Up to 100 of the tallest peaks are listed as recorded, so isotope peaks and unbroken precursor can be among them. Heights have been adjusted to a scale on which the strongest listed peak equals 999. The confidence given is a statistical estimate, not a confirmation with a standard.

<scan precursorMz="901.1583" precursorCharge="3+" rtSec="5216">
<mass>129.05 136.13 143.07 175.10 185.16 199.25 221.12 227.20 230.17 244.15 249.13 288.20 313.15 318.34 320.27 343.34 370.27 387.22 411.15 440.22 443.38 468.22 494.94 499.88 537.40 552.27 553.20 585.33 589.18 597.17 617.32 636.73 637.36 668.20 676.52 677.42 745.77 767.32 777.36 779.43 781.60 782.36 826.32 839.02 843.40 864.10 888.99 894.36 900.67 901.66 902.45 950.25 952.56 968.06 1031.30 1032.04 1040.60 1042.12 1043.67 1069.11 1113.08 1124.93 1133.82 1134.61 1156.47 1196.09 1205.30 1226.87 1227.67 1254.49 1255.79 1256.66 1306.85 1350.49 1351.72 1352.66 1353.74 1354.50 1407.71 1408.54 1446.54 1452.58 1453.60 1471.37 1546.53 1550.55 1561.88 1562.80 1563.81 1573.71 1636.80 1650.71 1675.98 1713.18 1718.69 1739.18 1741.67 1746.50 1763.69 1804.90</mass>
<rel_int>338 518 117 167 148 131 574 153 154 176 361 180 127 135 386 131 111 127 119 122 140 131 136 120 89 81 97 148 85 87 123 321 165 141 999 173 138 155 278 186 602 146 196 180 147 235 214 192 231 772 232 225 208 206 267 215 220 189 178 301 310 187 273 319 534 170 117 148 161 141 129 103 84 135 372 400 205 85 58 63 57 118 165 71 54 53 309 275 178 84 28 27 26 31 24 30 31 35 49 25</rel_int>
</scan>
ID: TFAASYGTDLLPIPGQKDIQPSLIR
How sure: confident, 99%
Lower-ranked matches: none
Modifications: none
Formula: C123H197N31O37
Error: +1.6 ppm
Explained intensity: 34%
Cleavages seen: 11 of 24
Measured neutral mass: 2700.453 Da
Residues whose order the peaks leave open: T1-F2, G7-L11, P12-I13, P14-D18, I19-Q20, P21-L23
Annotated peaks: 136.13 (imm. Y), 175.10 (y1), 221.12 (a2), 249.13 (b2), 288.20 (y2), 320.27 (b3), 585.33 (y5), 676.52 (y12++), 781.60 (y14++), 826.32 (y7), 1031.30 (y19++), 1113.08 (y20++), 1156.47 (y21++), 1350.49 (b13), 1351.72 (y12), 1561.88 (y14), 1562.80 (y14 13C)

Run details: The sample derives from Xenopus laevis. Sample conditions: material: egg extract; extract: biotinylated H3.3 N-terminal tail peptide pull-down, streptavidin beads. Peptides were generated by digestion with trypsin. Precursors were fragmented using HCD; instrument: Orbitrap Fusion. Fragments were measured at unit resolution, so match them within 0.5 m/z.